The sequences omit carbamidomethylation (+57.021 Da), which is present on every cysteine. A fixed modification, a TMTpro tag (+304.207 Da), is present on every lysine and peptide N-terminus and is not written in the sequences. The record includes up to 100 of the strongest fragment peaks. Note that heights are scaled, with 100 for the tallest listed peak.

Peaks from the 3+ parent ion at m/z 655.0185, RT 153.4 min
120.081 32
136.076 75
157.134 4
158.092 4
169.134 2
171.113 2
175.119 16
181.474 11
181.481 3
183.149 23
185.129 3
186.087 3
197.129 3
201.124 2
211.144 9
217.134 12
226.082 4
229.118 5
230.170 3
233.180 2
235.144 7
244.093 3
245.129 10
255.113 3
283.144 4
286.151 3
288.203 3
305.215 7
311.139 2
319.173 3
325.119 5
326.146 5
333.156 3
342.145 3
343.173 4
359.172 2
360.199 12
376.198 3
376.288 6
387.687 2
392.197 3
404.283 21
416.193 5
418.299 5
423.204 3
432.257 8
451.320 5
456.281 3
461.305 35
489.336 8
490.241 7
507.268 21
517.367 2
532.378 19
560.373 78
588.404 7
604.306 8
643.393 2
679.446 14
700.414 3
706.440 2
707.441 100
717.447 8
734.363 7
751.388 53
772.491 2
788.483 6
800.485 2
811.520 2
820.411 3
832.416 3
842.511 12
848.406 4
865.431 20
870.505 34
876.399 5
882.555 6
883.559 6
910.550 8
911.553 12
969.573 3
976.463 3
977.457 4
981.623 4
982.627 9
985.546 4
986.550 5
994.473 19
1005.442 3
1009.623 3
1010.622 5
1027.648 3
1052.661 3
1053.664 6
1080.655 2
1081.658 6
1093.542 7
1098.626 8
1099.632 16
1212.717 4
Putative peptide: VGVFYVENPFFGQR [99%]
Formula: C88[13C]7H136N20[15N]2O23
Theoretical neutral mass: 1962.0324 Da
Matched intensity: 69%
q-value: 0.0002
Measured neutral mass: 1962.034 Da
Annotation:
120.081 → imm. F
136.076 → imm. Y
158.092 → y1-NH3
175.119 → y1
186.087 → int GQ
201.124 → int VE-CO
217.134 → int PF-CO
226.082 → int EN-H2O
229.118 → int VE
244.093 → int EN
245.129 → int PF
283.144 → int FY-CO
286.151 → y2-NH3
305.215 → cleaved tag
311.139 → int FY
333.156 → int FGQ
343.173 → y3-NH3
359.172 → int NPF
360.199 → y3
376.198 → y6++
376.288 → a1
392.197 → int PFF
404.283 → b1
461.305 → b2
490.241 → y4-NH3
507.268 → y4
532.378 → a3
560.373 → b3
679.446 → a4
707.441 → b4
734.363 → y6-NH3
751.388 → y6
842.511 → a5
848.406 → y7-NH3
865.431 → y7
870.505 → b5
969.573 → b6
976.463 → y8-H2O
977.457 → y8-NH3
994.473 → y8
1093.542 → y9

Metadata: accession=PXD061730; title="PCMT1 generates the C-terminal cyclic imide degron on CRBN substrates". Organisms in this study: Homo sapiens and Mus musculus. The sample: run type: fraction series; material: hippocampus; tmt channels: wild type and Crbn knockout mice (4 each); fraction: 10. The protease here was trypsin. Acquisition: HCD on Orbitrap Eclipse.